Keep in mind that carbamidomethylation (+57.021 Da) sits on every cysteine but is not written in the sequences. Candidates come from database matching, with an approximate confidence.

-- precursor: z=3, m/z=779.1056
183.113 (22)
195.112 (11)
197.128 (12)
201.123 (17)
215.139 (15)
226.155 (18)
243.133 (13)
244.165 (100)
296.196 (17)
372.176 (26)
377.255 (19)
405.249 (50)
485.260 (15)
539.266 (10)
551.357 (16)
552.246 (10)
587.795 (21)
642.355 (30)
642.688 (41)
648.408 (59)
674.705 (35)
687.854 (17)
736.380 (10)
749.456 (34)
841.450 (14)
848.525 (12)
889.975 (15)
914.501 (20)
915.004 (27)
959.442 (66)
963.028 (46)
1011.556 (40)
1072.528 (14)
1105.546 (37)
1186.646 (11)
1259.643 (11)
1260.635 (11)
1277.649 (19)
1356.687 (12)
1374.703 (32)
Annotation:
m/z 183.113: b2-H2O+
m/z 201.123: b2+
m/z 226.155: y2-H2O+
m/z 244.165: y2+
m/z 296.196: b3-H2O+
m/z 405.249: int(IPPP)
m/z 551.357: y5+
m/z 648.408: y6+
m/z 674.705: y20+++
m/z 749.456: y7+
m/z 848.525: y8+
m/z 914.501: y18++
m/z 915.004: y18++ iso1
m/z 963.028: y19++
m/z 1011.556: y20++
Top hit: VTIPPPSSSVAISNHVTPPPIPK (strong)
Mods: none
Mass error: +0.1 ppm
Bonds covered: 9 of 22
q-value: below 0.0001
Taxon: Mus musculus

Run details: Origin (species): Mus musculus. Recorded for this sample: material: whole brain; genotype: wild type (Grb2 fl/fl control). The peptides come from proteins digested with trypsin. Tandem mass spectra were obtained on Q Exactive Plus by means of HCD fragmentation.